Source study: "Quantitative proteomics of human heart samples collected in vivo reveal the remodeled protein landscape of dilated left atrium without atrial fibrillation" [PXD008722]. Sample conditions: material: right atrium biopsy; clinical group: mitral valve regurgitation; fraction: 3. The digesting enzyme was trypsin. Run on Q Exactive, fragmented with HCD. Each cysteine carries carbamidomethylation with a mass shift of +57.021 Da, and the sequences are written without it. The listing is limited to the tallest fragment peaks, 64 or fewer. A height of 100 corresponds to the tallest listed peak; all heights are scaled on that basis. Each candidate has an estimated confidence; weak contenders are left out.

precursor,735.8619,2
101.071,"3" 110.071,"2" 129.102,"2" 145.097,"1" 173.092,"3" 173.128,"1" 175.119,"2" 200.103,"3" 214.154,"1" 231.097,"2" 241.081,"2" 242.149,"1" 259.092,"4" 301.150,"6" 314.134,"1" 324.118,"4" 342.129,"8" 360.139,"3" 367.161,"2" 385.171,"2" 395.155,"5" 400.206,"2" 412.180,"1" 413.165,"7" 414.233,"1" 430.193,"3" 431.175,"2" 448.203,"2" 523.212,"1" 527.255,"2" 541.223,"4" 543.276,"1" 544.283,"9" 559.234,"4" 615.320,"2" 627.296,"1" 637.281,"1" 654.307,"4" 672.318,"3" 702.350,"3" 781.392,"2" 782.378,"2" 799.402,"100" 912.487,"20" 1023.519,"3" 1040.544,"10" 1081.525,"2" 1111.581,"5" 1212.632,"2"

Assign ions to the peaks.
y1+ +R: 175.119
y5+: 544.283
y6+ +A: 615.320
y7+ +S: 702.350
y8+ +P: 799.402
y8++: 400.206
y9+ +L: 912.487
y10+ +Q: 1040.544
y11+ +A: 1111.581
y12+ +T: 1212.632
b2+ +EE: 259.092
b3+ +T: 360.139
b4+ +A: 431.175
b5+ +Q: 559.234
b6+ +L: 672.318
y5-NH3+: 527.255
y8-H2O+: 781.392
y8-NH3+: 782.378
y10-NH3+: 1023.519
b2-H2O+: 241.081
b3-H2O+: 342.129
b4-H2O+: 413.165
b5-H2O+: 541.223
b6-H2O+: 654.307
a2+: 231.097
internal TA-CO: 145.097
internal TA: 173.092
internal AQ: 200.103
internal QL-CO: 214.154
internal QL: 242.149
internal TAQ: 301.150
internal TAQL: 414.233
internal ETAQ: 430.193
Imm-Q: 101.071

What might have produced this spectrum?
EETAQLPSAPQGSR (prob. 99%)

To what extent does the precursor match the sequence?
The mass error is -1.2 ppm, as the calculated m/z is 735.8628.

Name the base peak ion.
Assignment for m/z 799.402: y8+, i.e. the last 8 residues (PSAPQGSR), charge 1+.